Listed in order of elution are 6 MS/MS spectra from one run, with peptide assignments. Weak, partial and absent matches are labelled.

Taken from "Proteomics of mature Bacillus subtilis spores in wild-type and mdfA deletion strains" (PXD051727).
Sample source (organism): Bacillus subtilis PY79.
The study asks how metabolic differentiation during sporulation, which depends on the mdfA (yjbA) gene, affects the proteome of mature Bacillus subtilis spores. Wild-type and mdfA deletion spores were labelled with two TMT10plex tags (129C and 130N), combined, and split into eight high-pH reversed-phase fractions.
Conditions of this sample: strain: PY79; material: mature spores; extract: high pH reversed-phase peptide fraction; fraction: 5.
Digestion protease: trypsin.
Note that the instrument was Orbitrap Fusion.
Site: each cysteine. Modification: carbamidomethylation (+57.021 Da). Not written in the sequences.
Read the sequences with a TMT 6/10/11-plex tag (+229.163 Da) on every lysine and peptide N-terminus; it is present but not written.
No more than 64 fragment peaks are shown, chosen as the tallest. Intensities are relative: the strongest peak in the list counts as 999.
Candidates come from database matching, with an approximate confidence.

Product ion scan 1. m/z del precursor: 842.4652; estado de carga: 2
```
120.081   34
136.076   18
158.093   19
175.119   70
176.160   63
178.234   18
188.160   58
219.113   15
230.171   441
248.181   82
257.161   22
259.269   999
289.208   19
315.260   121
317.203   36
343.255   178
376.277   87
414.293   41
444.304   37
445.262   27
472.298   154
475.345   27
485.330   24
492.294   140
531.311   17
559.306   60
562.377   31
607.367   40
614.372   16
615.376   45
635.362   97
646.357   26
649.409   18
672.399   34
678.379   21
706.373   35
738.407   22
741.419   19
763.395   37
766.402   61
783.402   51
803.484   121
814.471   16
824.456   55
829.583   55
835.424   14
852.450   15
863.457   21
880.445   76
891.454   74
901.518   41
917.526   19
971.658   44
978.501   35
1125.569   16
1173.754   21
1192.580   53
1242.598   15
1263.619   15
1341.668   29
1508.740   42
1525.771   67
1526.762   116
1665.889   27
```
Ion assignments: 376.28 y1+; 475.35 y2+; 562.38 y3+; 649.41 y4+; 803.48 y6+; 917.53 y7+; 343.26 b1+; 472.30 b2+; 635.36 b3+; 766.40 b4+; 880.45 b5+; 315.26 a1+; 444.30 a2+; 607.37 a3+; 738.41 a4+; 852.45 a5+; 136.08 imm. Y; 230.17 tag ion
Candidates:
- LEYMNPGSSVK at M+1 (confident)
Formula: C69[13C]8H125N15[15N]2O22S; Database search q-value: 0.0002; Protein's organism: Bacillus subtilis; Measured neutral mass: 1682.916 Da (M+1 peak)

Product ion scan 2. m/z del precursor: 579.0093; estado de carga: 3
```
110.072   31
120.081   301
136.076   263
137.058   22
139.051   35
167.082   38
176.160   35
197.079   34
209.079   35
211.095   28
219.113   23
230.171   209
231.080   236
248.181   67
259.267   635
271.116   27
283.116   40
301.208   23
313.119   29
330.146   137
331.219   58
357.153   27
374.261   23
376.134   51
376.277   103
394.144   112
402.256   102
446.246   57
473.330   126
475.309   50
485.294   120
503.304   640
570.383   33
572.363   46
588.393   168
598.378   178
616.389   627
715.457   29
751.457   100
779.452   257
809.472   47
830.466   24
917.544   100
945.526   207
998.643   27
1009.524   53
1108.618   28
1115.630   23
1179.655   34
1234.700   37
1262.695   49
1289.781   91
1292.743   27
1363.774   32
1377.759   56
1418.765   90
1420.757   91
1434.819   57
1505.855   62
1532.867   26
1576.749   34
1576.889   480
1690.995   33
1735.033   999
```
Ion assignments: 376.28 y1+; 473.33 y2+; 1108.62 y8+; 1179.66 y9+; 1292.74 y10+; 1363.77 y11+; 1434.82 y12+; 301.21 b1+; 1262.70 b11+; 1234.70 a11+; 230.17 tag ion
Candidates:
- AAALAAVETVNPK + a sodium ion in place of a proton (+21.982 Da) (site open) (possible)
Measured neutral mass: 1734.006 Da

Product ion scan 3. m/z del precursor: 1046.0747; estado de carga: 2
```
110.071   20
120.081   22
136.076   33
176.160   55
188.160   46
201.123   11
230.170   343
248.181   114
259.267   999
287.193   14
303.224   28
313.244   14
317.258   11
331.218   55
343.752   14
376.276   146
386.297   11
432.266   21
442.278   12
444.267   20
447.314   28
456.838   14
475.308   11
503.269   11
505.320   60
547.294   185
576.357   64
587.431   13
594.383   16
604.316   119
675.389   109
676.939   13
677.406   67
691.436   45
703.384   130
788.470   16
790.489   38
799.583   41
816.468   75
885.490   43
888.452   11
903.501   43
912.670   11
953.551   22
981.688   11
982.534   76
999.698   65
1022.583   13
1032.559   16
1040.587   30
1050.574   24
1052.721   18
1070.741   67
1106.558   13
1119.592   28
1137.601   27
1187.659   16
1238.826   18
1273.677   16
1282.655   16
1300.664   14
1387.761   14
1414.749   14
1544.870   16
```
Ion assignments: 376.28 y1+; 505.32 y2+; 576.36 y3+; 677.41 y4+; 790.49 y5+; 953.55 y6+; 1040.59 y7+; 1187.66 y8+; 1387.76 y10+; 331.22 b1+; 432.27 b2+; 547.29 b3+; 604.32 b4+; 703.38 b5+; 816.47 b6+; 903.50 b7+; 1050.57 b8+; 1137.60 b9+; 1300.66 b10+; 1022.58 y7-H2O+; 885.49 b7-H2O+; 1032.56 b8-H2O+; 1119.59 b9-H2O+; 1282.66 b10-H2O+; 303.22 a1+; 675.39 a5+; 788.47 a6+; 120.08 imm. F; 136.08 imm. Y; 230.17 tag ion
Candidates:
- TTN(deam)GVLSFSYLTAEK at M+1 (probable)
Formula: C89[13C]8H154N18[15N]2O30; Protein's organism: Bacillus subtilis; Measured neutral mass: 2090.135 Da (M+1 peak)

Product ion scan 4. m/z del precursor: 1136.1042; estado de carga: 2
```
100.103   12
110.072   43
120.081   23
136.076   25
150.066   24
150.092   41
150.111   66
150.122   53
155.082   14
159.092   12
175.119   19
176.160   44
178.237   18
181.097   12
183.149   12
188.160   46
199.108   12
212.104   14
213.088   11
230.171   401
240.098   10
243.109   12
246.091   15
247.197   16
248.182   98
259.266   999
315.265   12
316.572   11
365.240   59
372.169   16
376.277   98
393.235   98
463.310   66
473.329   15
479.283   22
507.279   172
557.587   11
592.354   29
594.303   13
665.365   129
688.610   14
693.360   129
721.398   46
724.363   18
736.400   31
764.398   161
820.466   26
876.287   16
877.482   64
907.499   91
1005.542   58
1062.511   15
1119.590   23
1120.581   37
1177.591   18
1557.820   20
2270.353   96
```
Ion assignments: 376.28 y1+; 463.31 y2+; 592.35 y3+; 721.40 y4+; 820.47 y5+; 907.50 y6+; 393.24 b1+; 507.28 b2+; 693.36 b3+; 764.40 b4+; 877.48 b5+; 1005.54 b6+; 1119.59 b7+; 365.24 a1+; 479.28 a2+; 665.37 a3+; 736.40 a4+; 372.17 internal-NWA; 136.08 imm. Y; 159.09 imm. W; 230.17 tag ion
Candidates:
- YNWALQNMISVEESK at M+1 (confident)
Formula: C96[13C]8H162N22[15N]2O30S; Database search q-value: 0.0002; Protein's organism: Bacillus subtilis; Measured neutral mass: 2270.194 Da (M+1 peak)

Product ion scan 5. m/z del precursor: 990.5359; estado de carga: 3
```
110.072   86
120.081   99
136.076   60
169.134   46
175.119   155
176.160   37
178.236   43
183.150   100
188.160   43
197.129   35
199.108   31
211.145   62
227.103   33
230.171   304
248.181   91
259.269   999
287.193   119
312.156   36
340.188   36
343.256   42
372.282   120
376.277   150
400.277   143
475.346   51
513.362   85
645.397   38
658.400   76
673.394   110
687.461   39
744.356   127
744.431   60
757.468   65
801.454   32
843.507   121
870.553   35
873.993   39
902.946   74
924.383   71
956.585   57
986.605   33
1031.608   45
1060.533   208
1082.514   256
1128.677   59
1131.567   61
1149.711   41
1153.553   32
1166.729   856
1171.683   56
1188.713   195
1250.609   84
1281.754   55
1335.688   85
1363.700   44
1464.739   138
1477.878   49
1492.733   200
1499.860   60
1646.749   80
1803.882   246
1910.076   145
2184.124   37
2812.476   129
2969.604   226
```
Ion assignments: 175.12 y1+; 843.51 y8+; 956.59 y9+; 1166.73 y11+; 1281.75 y12+; 1477.88 y14+; 287.19 b1+; 400.28 b2+; 513.36 b3+; 673.39 b4+; 744.43 b5+; 801.45 b6+; 1082.51 b9+; 1153.55 b10+; 1250.61 b11+; 1363.70 b12+; 1492.73 b13+; 1803.88 b16+; 2184.12 b20+; 1149.71 y11-NH3+; 372.28 a2+; 645.40 a4+; 1335.69 a12+; 1464.74 a13+; 2969.60 precursor+; 312.16 internal-PVD; 340.19 internal-PIE; 230.17 tag ion
Candidates:
- GILCAGGSDAPIEPVDPLLGIQSAVLR with a sodium ion in place of a proton (+21.982 Da) (unlocalised) (probable)
Protein's organism: Bacillus subtilis; Measured neutral mass: 2968.586 Da

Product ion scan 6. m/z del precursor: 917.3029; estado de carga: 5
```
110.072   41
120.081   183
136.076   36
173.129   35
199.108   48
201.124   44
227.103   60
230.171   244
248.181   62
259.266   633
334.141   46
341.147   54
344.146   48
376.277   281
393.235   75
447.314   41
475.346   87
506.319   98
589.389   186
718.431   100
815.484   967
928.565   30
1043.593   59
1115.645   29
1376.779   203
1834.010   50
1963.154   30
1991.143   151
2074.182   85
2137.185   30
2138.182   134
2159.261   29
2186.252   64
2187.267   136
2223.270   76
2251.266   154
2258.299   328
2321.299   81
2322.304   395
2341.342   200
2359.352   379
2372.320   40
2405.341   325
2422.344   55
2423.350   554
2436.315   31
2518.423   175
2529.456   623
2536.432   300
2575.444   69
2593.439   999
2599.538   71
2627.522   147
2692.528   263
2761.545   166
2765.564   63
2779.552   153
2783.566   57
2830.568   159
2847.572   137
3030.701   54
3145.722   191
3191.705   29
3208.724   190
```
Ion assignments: 376.28 y1+; 475.35 y2+; 589.39 y3+; 718.43 y4+; 815.48 y5+; 928.57 y6+; 1043.59 y7+; 393.24 b1+; 506.32 b2+; 1376.78 b8+; 1991.14 b11+; 2847.57 b20-NH3+; 1963.15 a11+; 334.14 internal-FAD; 341.15 internal-PEN; 344.15 internal-IDD; 120.08 imm. F; 136.08 imm. Y; 230.17 tag ion
Candidates:
- YLPATEKDKQEMLATIGISSIDDLFADIPENVK at M+1 (likely)
- YLPATEKDKQ(deam)EMLATIGISSIDDLFADIPENVK (unlikely)
A deamidated peptide is hard to tell from a heavier isotope of the unmodified one.
Protein's organism: Bacillus subtilis; Measured neutral mass: 4581.478 Da (M+1 peak)